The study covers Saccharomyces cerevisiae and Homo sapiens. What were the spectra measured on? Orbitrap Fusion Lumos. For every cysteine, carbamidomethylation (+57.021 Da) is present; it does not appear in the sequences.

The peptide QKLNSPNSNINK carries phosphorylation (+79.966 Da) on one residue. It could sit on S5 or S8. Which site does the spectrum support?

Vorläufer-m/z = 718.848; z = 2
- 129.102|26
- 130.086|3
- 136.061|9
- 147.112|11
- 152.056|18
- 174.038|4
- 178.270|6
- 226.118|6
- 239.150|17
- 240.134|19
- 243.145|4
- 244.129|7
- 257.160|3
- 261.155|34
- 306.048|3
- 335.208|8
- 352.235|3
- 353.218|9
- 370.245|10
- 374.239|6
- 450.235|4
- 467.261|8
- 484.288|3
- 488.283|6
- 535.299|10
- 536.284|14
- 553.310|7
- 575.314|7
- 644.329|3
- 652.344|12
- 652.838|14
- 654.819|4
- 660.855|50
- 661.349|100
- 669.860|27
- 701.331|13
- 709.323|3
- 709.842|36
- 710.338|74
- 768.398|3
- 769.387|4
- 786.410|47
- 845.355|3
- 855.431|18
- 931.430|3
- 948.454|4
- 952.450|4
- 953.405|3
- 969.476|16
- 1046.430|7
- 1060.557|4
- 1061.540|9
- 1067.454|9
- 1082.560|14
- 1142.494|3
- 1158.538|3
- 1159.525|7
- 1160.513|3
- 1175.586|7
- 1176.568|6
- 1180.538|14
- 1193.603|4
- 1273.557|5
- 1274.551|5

S5 fits y5 at 575.314 and y7 at 786.410; the alternative, S8, fails to. Result: site S5, QKLNS(+79.97)PNSNINK.

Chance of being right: 99%
Peak assignments:
y1	147.112
y2	261.155
y3	374.239
y4	488.283
y5	575.314
y7	786.410
y8	953.405
y9	1067.454
y10	1180.538
y11++	654.819
b2	257.160
b3	370.245
b4	484.288
y1-H2O	129.102
y1-NH3	130.086
y2-H2O	243.145
y2-NH3	244.129
y7-H2O	768.398
y7-NH3	769.387
y8-H3PO4	855.431
y9-H3PO4	969.476
y10-H3PO4	1082.560
b2-H2O	239.150
b2-NH3	240.134
b3-H2O	352.235
b3-NH3	353.218
b4-NH3	467.261
b5-H3PO4	553.310
b7-NH3	845.355
b9-NH3	1046.430
b10-H2O	1158.538
b10-NH3	1159.525
b11-NH3	1273.557
precursor-H3PO4++	669.860
precursor-H2O++	709.842
precursor-NH3++	710.338
b10-NH3 isotope	1160.513
b11-NH3 isotope	1274.551